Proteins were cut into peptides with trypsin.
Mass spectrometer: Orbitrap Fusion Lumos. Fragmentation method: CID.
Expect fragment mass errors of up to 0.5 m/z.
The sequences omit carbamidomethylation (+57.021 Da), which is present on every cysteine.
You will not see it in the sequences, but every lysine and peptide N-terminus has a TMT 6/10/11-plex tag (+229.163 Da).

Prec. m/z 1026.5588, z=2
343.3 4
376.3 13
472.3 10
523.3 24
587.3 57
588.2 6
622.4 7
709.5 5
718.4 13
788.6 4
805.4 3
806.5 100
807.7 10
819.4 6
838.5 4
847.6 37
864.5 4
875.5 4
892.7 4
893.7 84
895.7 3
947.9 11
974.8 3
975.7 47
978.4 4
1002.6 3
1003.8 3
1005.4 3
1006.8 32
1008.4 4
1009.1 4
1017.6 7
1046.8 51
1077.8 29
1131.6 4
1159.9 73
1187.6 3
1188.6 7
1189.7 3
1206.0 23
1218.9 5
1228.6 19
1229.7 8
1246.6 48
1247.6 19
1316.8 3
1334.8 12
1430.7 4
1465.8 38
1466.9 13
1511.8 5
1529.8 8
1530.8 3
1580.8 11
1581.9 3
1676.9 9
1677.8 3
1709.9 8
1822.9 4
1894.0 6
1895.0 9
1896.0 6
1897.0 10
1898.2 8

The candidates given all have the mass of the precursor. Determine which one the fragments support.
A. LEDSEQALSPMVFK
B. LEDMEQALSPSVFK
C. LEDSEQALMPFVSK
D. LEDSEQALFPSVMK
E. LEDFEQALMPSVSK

Answer: B

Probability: 99%
Peaks accounted for:
343.3	b(1)
376.3	y(1)
472.3	b(2)
523.3	y(2)
587.3	b(3)
588.2	b(3) 13C
622.4	y(3)
709.5	y(4)
718.4	b(4)
788.6	y(5)-H2O
806.5	y(5)
807.7	y(5) 13C
819.4	a(5)
847.6	b(5)
875.5	y(6)-H2O
893.7	y(6)
975.7	b(6)
1006.8	y(7)
1017.6	precursor-H2O 2+
1046.8	b(7)
1077.8	y(8)
1131.6	a(8)
1159.9	b(8)
1187.6	y(9)-H2O
1188.6	y(9)-NH3
1189.7	y(9)-NH3 13C
1228.6	b(9)-H2O
1246.6	b(9)
1247.6	b(9) 13C
1316.8	y(10)-H2O
1334.8	y(10)
1430.7	b(11)
1465.8	y(11)
1466.9	y(11) 13C
1511.8	b(12)-H2O
1529.8	b(12)
1530.8	b(12) 13C
1580.8	y(12)
1581.9	y(12) 13C
1676.9	b(13)
1677.8	b(13) 13C
1709.9	y(13)